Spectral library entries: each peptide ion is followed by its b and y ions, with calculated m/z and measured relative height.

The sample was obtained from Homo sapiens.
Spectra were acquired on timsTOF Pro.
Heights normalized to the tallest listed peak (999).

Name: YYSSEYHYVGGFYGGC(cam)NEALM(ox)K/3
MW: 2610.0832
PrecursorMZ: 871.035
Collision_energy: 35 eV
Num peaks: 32
294.148 550 y2
327.134 689 b2
361.181 405 y6^2
407.232 468 y3
414.166 974 b3
469.707 594 y8^2
478.269 506 y4
547.217 670 b8^2
579.750 999 y10^2
607.312 569 y5
630.241 619 b5
721.355 487 y6
727.307 594 b12^2
837.349 348 b14^2
881.386 461 y7
909.901 639 y16^2
930.363 582 b7
938.407 405 y8
945.875 639 b16^2
991.432 525 y17^2
995.428 999 y9
1002.896 879 b17^2
1055.953 379 y18^2
1093.426 291 b8
1142.985 936 y20^2
1158.492 215 y10
1159.478 544 b20^2
1224.517 480 y21^2
1306.537 341 b11
1362.582 285 y12
1453.606 272 b12
1616.669 455 b13

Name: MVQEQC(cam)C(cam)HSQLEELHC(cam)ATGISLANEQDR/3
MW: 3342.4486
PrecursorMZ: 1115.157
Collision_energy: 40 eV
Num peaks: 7
732.327 694 y6
845.411 374 y7
932.443 76 y8
971.950 999 y17^2
1035.418 656 b16^2
1073.396 282 b8
1102.549 679 y10

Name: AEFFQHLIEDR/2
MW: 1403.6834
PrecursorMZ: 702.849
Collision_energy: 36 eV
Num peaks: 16
290.146 484 y2
348.155 675 b3
419.188 195 y3
495.224 290 b4
532.273 644 y4
623.282 242 b5
645.357 700 y5
760.341 389 b6
782.416 999 y6
873.425 78 b7
910.474 225 y7
986.509 234 b8
1057.542 939 y8
1115.552 242 b9
1204.611 255 y9
1333.654 190 y10

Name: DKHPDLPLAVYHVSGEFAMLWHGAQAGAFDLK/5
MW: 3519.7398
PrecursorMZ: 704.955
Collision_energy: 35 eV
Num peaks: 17
260.197 858 y2
353.680 621 b6^2
375.224 677 y3
381.188 732 b3
402.206 716 b7^2
522.292 999 y4
593.268 574 b5
650.351 425 y6
650.825 614 y12^2
706.352 378 b6
707.367 716 y13^2
743.396 480 b13^2
772.888 582 y14^2
920.484 79 y9
953.478 787 b17^2
977.505 669 y10
988.997 629 b18^2

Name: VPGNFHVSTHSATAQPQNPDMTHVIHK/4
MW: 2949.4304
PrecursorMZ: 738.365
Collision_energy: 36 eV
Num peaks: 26
470.238 286 b9^2
496.324 379 y4
515.261 497 b5
539.279 995 y9^2
582.283 409 b11^2
633.383 436 y5
652.320 440 b6
660.330 422 y11^2
668.326 999 b13^2
703.844 568 b14^2
708.856 603 y12^2
734.431 295 y6
751.389 365 b7
767.873 440 b15^2
772.886 506 y13^2
858.928 334 y15^2
865.471 246 y7
880.429 427 b17^2
937.963 326 y17^2
980.498 453 y8
1077.551 62 y9
1163.559 224 b11
1191.594 475 y10
1218.595 260 y22^2
1416.705 357 y12
1534.740 286 b15

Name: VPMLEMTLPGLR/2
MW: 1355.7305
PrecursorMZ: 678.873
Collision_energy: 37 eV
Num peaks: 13
328.169 207 b3
441.253 178 b4
442.277 999 y4
555.361 253 y5
570.296 385 b5
656.409 526 y6
701.336 200 b6
787.449 353 y7
802.384 118 b7
916.492 521 y8
1029.576 678 y9
1160.617 100 y10
1257.669 23 y11